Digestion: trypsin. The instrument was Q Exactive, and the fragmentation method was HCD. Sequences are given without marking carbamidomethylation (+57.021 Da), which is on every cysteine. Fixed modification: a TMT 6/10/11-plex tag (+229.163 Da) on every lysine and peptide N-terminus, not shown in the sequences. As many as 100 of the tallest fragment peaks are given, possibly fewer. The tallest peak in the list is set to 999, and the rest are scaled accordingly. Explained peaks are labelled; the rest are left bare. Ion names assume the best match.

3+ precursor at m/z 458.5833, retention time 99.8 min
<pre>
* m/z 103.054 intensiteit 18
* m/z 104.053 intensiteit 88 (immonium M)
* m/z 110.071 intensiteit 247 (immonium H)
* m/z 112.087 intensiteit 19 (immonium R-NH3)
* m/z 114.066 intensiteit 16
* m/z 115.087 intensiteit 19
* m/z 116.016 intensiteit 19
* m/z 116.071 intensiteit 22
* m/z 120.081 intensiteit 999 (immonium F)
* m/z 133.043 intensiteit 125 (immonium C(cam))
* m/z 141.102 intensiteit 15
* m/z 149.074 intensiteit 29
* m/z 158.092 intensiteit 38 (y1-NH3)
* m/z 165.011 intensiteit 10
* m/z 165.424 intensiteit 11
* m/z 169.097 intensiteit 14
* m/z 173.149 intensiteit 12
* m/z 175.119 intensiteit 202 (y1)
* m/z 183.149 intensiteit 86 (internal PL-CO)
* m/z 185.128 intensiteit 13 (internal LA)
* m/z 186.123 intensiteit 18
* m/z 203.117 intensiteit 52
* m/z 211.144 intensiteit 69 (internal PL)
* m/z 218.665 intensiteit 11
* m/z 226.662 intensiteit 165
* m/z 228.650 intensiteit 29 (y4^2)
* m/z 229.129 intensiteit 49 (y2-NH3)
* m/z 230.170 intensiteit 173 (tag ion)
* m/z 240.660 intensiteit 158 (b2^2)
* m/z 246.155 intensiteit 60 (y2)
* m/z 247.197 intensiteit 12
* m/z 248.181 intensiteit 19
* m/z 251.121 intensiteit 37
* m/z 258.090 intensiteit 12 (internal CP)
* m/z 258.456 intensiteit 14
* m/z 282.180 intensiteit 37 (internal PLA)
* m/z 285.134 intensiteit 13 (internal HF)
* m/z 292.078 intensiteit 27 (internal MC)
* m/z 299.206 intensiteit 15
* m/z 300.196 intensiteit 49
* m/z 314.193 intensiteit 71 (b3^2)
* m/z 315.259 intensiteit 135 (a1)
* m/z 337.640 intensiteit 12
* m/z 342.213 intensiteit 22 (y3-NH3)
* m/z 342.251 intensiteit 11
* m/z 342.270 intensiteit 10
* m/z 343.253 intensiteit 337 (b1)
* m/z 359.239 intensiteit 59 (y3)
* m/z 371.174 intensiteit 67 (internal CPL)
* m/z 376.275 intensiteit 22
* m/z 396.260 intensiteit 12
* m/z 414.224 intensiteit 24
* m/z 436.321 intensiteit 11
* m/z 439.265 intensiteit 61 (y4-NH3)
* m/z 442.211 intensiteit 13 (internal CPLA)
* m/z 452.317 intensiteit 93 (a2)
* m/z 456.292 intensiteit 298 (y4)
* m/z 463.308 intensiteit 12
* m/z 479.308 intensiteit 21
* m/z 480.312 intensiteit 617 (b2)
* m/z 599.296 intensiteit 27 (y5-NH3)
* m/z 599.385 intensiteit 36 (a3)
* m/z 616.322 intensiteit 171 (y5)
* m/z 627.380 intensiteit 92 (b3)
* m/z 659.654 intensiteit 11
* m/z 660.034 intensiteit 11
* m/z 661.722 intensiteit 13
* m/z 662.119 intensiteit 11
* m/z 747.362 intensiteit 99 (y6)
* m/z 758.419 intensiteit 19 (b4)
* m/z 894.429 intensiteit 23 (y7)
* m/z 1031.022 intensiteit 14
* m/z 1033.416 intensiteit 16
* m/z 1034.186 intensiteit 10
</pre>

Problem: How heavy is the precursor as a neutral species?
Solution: 1372.728 Da, calculated as (m/z − 1.00728) × 3.

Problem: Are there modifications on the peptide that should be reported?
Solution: No, none to report.

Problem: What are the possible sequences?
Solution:
* IHFMCPLAR - confident, 99%

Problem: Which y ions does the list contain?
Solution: y1, y2, y3, y4, y5, y6 and y7.

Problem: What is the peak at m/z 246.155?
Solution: The peak at m/z 246.155 is assigned to y2, which represents the last 2 residues (AR), charge 1+.

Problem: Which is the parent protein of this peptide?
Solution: Testis-expressed protein 264 homolog (Tex264, E9Q137), residues 178 to 186.